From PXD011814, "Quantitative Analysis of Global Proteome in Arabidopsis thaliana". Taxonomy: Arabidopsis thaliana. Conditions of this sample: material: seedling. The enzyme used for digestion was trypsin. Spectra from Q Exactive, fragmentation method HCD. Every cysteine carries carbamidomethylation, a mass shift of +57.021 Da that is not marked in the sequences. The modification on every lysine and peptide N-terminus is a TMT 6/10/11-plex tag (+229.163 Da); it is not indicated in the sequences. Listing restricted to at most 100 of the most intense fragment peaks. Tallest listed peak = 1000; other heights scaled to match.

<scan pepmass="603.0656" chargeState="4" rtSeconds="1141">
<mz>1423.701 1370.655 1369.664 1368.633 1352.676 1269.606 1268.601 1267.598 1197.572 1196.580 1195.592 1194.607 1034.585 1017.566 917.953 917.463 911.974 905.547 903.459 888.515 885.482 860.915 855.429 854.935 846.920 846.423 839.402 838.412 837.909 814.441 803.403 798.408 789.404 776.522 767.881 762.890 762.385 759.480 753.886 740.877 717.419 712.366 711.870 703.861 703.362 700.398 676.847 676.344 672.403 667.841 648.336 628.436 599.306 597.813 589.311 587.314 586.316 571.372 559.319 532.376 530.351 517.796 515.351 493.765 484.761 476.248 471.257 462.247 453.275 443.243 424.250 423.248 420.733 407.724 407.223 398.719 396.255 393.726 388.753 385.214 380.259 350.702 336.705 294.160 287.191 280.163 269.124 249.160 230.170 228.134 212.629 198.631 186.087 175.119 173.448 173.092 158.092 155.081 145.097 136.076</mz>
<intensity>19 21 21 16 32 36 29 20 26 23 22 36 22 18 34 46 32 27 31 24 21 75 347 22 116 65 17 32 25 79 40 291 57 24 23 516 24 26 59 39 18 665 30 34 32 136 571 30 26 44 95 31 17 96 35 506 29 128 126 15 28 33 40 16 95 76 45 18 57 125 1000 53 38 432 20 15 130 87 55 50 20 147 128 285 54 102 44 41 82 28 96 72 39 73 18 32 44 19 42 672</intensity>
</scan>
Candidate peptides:
1. GHYLNATAGTCEEMIKR: tentative
2. GHYLNATAGTCEEMLKR: tentative
Mass alone cannot separate the I and L versions.
Interpreted peaks for the leading candidate: immonium Y at 136.08, internal AT-CO at 145.10, internal AT-H2O at 155.08, y1-NH3 at 158.09, internal AT at 173.09, y1 at 175.12, internal NA at 186.09, b2²⁺ at 212.63, internal LN at 228.13, whole tag at 230.17, b1 at 287.19, b3²⁺ at 294.16, b4²⁺ at 350.70, y4²⁺ at 388.75, a2 at 396.26, b5-H2O²⁺ at 398.72, b5²⁺ at 407.72, b2 at 424.25, b6²⁺ at 443.24, y5²⁺ at 453.28, b7-H2O²⁺ at 484.76, b7²⁺ at 493.77, y2-NH3 at 515.35, y6²⁺ at 517.80, y2 at 532.38, a3 at 559.32, b3 at 587.31, y7²⁺ at 597.81, y3-NH3 at 628.44, y8²⁺ at 648.34, y9-H2O²⁺ at 667.84, a4 at 672.40, y9²⁺ at 676.85, b4 at 700.40, y10-H2O²⁺ at 703.36, y10-H2O²⁺ 13C at 703.86, y10²⁺ at 712.37, y11-H2O²⁺ at 753.89, y4-NH3 at 759.48, y11²⁺ at 762.89, y12-H2O²⁺ at 789.40, y12²⁺ at 798.41, b5 at 814.44, y13-H2O²⁺ at 846.42, y13-NH3²⁺ at 846.92, y13²⁺ at 855.43, b6 at 885.48, y5-NH3 at 888.52, y14-NH3²⁺ at 903.46, y5 at 905.55, y14²⁺ at 911.97, y6-NH3 at 1017.57, y6 at 1034.59, y7 at 1194.61, y9 at 1352.68